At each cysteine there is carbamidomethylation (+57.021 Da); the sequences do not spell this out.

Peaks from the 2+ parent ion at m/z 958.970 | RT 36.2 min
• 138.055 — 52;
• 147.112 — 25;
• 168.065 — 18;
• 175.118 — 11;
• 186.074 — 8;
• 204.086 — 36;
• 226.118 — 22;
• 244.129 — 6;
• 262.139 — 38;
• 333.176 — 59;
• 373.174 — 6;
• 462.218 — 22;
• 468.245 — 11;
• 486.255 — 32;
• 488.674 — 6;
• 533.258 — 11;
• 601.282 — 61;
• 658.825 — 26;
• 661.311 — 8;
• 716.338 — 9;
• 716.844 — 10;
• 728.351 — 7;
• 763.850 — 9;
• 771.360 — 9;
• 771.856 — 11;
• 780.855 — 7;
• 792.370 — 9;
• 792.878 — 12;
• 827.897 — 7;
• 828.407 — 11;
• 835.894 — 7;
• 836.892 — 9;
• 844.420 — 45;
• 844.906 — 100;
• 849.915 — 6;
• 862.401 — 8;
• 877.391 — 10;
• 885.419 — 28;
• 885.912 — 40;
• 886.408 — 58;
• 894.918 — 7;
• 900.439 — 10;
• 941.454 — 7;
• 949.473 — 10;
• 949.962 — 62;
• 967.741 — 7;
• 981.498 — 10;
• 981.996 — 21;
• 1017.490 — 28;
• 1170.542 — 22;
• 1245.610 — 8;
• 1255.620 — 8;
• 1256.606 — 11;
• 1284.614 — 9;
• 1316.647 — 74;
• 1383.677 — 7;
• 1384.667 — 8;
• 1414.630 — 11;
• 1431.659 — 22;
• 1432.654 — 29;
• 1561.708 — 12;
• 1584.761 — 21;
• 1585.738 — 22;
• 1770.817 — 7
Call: LDKEN(+0.98)ALDRAEQAEADK (confidence 0.45); or LDKEN(+0.98)AIDRAEQAEADK (confidence 0.45)
Observed mass: 1915.925 Da
Fragment ions (first sequence):
m/z 844.91: y15²⁺
m/z 1316.65: y12
m/z 949.96: precursor-H2O²⁺
m/z 601.28: b5
m/z 333.18: y3
m/z 886.41: b16²⁺+i
m/z 885.91: b16²⁺
m/z 262.14: y2
m/z 486.26: b4
m/z 1432.65: y13+i
m/z 1017.49: y9
m/z 658.83: y12²⁺
m/z 147.11: y1
m/z 462.22: y4
m/z 1431.66: y13
m/z 1584.76: b14
m/z 792.88: b14²⁺
m/z 1256.61: b11
m/z 828.41: b15²⁺
m/z 533.26: y5
m/z 771.86: y14-H2O²⁺
m/z 468.25: b4-H2O
m/z 1414.63: y13-NH3
m/z 900.44: b8
m/z 716.84: y13²⁺+i
m/z 877.39: b16-NH3²⁺
m/z 716.34: y13²⁺
m/z 1384.67: b12
m/z 1245.61: y11
m/z 661.31: y6
m/z 780.86: y14²⁺
m/z 728.35: b13²⁺
m/z 1770.82: b16
m/z 835.89: y15-H2O²⁺
m/z 244.13: y2-H2O
m/z 373.17: internal DKE

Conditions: Material from Homo sapiens was analysed. The sample: material: saphenous vein tissue; clinical group: normal saphenous vein; extract: 4 M guanidine hydrochloride extract. Enzymatic digestion was performed using trypsin. Method used for fragmentation: HCD.